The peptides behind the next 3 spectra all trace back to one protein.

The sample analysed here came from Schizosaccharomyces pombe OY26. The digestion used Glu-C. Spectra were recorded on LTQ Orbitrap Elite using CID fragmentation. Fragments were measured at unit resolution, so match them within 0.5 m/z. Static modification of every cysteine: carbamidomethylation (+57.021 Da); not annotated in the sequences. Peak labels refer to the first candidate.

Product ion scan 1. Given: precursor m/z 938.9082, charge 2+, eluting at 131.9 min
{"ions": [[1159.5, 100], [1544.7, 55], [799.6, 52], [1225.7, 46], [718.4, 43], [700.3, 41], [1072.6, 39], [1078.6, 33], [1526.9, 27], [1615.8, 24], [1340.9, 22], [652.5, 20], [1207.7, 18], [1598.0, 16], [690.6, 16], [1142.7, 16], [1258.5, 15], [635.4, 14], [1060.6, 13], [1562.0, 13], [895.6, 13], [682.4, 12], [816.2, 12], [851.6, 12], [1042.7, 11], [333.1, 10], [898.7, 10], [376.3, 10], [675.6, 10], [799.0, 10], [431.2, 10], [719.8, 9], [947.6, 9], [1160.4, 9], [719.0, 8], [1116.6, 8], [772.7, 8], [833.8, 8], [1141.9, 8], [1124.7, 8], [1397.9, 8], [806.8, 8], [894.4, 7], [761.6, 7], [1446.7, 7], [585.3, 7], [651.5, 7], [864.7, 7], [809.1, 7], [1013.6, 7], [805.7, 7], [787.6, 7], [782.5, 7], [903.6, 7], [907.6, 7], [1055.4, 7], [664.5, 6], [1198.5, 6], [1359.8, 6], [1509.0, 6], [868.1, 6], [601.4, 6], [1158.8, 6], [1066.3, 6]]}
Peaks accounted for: 333.1 y3; 652.5 y6; 799.6 y7; 1072.6 y9; 1159.5 y10; 1258.5 y11; 1359.8 y12; 1446.7 y13; 1562.0 y14; 431.2 b4; 718.4 b7; 805.7 b8; 1078.6 b10; 1225.7 b11; 1340.9 b12; 1397.9 b13; 1544.7 b14; 1615.8 b15; 635.4 y6-NH3; 782.5 y7-NH3; 894.4 y8-H2O; 895.6 y8-NH3; 1055.4 y9-NH3; 1142.7 y10-NH3; 601.4 b6-H2O; 787.6 b8-H2O; 947.6 b9-H2O; 1060.6 b10-H2O; 1207.7 b11-H2O; 1526.9 b14-H2O; 1598.0 b15-H2O; 690.6 a7; 1160.4 y10 iso1
Assignment: ALMDSTVSCIFDGFANE - firm, 99%

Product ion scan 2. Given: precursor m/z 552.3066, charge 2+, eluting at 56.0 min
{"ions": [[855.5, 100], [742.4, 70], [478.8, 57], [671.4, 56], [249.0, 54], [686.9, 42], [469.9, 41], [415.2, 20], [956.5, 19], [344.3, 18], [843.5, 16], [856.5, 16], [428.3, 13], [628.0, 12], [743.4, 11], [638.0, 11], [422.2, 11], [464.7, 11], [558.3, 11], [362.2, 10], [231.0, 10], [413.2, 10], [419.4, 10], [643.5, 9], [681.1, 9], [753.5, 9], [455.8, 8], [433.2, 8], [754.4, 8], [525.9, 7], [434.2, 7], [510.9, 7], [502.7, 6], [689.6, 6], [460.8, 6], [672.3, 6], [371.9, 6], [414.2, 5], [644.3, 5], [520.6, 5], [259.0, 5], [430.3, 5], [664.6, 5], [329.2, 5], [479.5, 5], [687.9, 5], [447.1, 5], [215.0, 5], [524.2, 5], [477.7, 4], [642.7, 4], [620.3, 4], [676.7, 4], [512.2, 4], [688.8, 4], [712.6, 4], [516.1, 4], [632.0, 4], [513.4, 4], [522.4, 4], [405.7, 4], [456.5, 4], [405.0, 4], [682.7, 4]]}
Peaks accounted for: 249.0 y2; 362.2 y3; 433.2 y4; 329.2 b3; 430.3 b4; 558.3 b5; 671.4 b6; 742.4 b7; 855.5 b8; 428.3 b8++; 956.5 b9; 478.8 b9++; 231.0 y2-H2O; 415.2 y4-H2O; 413.2 b4-NH3; 672.3 b6 iso1; 743.4 b7 iso1; 856.5 b8 iso1
Assignment: ATRTQIALTE - firm, 99%

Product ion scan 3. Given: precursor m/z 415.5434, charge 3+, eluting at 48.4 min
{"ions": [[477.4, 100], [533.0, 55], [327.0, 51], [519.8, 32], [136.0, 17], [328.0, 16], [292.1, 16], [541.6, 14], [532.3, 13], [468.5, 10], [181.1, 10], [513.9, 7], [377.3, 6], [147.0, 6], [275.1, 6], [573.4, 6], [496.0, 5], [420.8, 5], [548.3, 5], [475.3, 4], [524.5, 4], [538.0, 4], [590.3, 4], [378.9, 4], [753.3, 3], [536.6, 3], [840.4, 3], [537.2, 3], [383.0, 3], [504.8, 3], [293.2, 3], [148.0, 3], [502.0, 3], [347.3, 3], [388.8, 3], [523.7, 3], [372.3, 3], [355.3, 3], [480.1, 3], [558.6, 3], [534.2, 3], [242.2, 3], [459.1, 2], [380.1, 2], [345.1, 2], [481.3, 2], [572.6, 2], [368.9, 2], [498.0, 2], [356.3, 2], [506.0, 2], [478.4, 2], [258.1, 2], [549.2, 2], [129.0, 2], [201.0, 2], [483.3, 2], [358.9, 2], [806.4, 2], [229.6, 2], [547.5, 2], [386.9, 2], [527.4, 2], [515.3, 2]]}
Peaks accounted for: 347.3 y3; 590.3 y5; 840.4 y7; 420.8 y7++; 477.4 y8++; 541.6 y9++; 292.1 b2; 468.5 y8-H2O++; 532.3 y9-H2O++; 136.0 immonium Y
Assignment: YQLSYDKAKE - firm, 99%

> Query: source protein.
Probable mitochondrial import receptor subunit tom70 (tom70, O14217).

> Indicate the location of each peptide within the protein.
ALMDSTVSCIFDGFANE (237-253), YQLSYDKAKE (325-334), ATRTQIALTE (603-612).

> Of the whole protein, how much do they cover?
6% coverage, from 37 of 625 residues.